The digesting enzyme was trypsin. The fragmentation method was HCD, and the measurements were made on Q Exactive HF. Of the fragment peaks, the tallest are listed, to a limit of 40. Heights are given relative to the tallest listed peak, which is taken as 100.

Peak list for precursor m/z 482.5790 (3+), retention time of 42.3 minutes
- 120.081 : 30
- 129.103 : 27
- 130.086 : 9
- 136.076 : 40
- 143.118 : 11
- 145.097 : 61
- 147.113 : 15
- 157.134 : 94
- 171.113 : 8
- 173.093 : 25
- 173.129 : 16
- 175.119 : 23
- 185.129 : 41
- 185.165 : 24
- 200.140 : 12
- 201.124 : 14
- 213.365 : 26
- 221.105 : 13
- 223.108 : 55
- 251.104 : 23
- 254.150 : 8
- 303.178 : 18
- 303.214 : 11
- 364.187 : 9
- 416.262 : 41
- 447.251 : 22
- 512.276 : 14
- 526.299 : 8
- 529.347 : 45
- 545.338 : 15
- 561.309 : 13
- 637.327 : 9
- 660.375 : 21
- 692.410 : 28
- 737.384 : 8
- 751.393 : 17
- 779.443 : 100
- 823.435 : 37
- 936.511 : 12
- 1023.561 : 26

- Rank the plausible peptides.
  * TASYSIYDLEKR (0.99)

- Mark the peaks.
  {"145.097": "a2", "136.076": "immonium Y", "823.435": "y6", "1023.561": "y8", "173.093": "b2", "175.119": "y1", "660.375": "y5", "545.338": "y4", "512.276": "y8^2+", "936.511": "y7", "303.214": "y2", "364.187": "int. YSI", "637.327": "y10^2+"}

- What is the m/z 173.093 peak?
  You are looking at b2 at m/z 173.093, which corresponds to the first 2 residues (TA), charge 1+.

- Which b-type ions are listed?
  b2.